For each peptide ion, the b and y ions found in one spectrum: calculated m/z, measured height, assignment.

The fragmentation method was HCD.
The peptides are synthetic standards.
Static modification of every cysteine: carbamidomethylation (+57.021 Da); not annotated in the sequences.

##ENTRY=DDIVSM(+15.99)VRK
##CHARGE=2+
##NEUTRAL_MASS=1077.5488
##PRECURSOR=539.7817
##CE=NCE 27
     peak_mz       height          Ion
     147.113           50           y1
     231.061          200           b2
     303.214           60           y2
     318.679           30         y5++
     344.145          670           b3
     368.213          200         y6++
     402.282           80           y3
     424.755          550         y7++
     443.214          110           b4
     482.268          220         y8++
     530.246           30           b5
     549.318           90           y4
     636.350         1000           y5
     677.281           10           b6
     735.418          880           y6
     848.502           90           y7
     932.451           50           b8

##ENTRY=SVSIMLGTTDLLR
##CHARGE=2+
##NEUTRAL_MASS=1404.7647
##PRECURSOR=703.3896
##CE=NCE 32
     peak_mz       height          Ion
     175.119           70           y1
     187.108          200           b2
     274.140          190           b3
     288.203           20           y2
     387.224           80           b4
     401.287          110           y3
     510.281           10         y9++
     516.314           30           y4
     518.264           40           b5
     617.362           60           y5
     718.409          150           y6
     775.431         1000           y7
     888.515          610           y8
    1019.555          630           y9
    1132.639           90          y10
    1219.672          250          y11

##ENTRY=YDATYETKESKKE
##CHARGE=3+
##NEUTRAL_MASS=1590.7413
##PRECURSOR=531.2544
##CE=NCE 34
     peak_mz       height          Ion
     148.060          115           y1
     276.155          577           y2
     279.098          808           b2
     404.250          115           y3
     425.237          154         y7++
     489.759          154         y8++
     491.282          192           y4
     571.290          615         y9++
     620.325          231           y5
     621.814          423        y10++
     657.333          885        y11++
     714.846         1000        y12++
     748.420          154           y6
     849.468          423           y7
     978.510          346           y8
    1141.573          154           y9
    1242.621           77          y10

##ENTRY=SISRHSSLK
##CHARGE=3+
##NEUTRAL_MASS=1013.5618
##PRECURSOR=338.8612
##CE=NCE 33
     peak_mz       height          Ion
     147.113         1000           y1
     201.123          130           b2
     260.197          180           y2
     286.164           40         y5++
     291.161          150         b5++
     334.677          140         b6++
     347.229          100           y3
     378.193           30         b7++
     407.730          620         y7++
     434.261          150           y4
     444.257          120           b4
     464.272          100         y8++
     571.320           90           y5
     581.315          110           b5
     668.347          460           b6
     755.379           70           b7
     814.453           40           y7

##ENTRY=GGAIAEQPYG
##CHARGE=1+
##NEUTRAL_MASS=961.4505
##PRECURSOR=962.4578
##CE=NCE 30
     peak_mz       height          Ion
     186.087          280           b3
     239.103          430           y2
     299.171          360           b4
     336.155         1000           y3
     370.208          330           b5
     464.214          130           y4
     499.251          390           b6
     627.310          170           b7
     724.362           40           b8

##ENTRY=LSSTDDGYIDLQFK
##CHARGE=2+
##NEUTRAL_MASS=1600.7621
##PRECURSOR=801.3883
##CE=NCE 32
     peak_mz       height          Ion
     147.113          320           y1
     201.123          500           b2
     294.181         1000           y2
     422.240          410           y3
     535.324          500           y4
     650.351          730           y5
     763.435          630           y6
     926.498          190           y7
     983.520          540           y8
    1098.547          370           y9
    1213.573          390          y10
    1314.621          190          y11
    1401.653          230          y12
    1488.685          140          y13

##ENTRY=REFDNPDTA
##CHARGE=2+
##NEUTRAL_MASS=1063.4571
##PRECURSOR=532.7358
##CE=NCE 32
     peak_mz       height          Ion
     191.103          190           y2
     286.151           20           b2
     331.648           10         b5++
     380.175           10         b6++
     403.182           60           y4
     433.219           40           b3
     488.212           60         b8++
     548.246          310           b4
     662.289         1000           b5
     874.369          430           b7
     975.417           10           b8

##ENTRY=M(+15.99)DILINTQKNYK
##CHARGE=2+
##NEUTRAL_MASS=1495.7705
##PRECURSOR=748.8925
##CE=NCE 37
     peak_mz       height          Ion
     147.113           90           y1
     263.070          830           b2
     310.176           90           y2
     376.154         1000           b3
     424.219          160           y3
     448.235           40         y7++
     489.238          110           b4
     504.777           30         y8++
     552.314          200           y4
     561.319           50         y9++
     602.322           10           b5
     680.373           70           y5
     781.420          110           y6
     817.412           20           b7
     895.463          250           y7
    1008.547          220           y8
    1121.631          140           y9
    1234.715           20          y10
    1349.742           20          y11

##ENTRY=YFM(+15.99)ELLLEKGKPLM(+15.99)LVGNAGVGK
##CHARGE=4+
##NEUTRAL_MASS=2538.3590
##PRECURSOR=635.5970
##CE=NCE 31
     peak_mz       height          Ion
     147.113          250           y1
     204.134          352           y2
     216.134           57         y5++
     311.139          341           b2
     360.224           91           y4
     545.304          170           y6
     576.334           80       y17+++
     586.329          273        y12++
     602.326          716           y7
     614.029           91       y18+++
     651.724          148       y19+++
     678.887          193        y14++
     694.738          318       y20+++
     701.394          318           y8
     733.392           68        b12++
     742.935          239        y15++
     743.750         1000       y21+++
     746.395           68       b20+++
     792.773          284       y22+++
     807.456          239        y16++
     814.478          307           y9
     863.998          341        y17++
     920.540          216        y18++
     961.514          170          y10
     977.082          125        y19++
    1041.603          170        y20++
    1171.650           80          y12

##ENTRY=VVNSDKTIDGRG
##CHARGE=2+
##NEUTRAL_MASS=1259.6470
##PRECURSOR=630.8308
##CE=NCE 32
     peak_mz       height          Ion
     199.144          330           b2
     289.162          720           y3
     313.187          130           b3
     373.711           40         y7++
     400.219           30           b4
     404.189          170           y4
     431.225           50         y8++
     474.741          160         y9++
     515.246           70           b5
     517.273          190           y5
     531.762         1000        y10++
     581.297          590        y11++
     593.315           60        b11++
     618.321          530           y6
     643.341           30           b6
     744.389           70           b7
     746.416          360           y7
     861.442          300           y8
     948.474          420           y9
     972.500          250           b9
    1062.517          810          y10
    1161.586           50          y11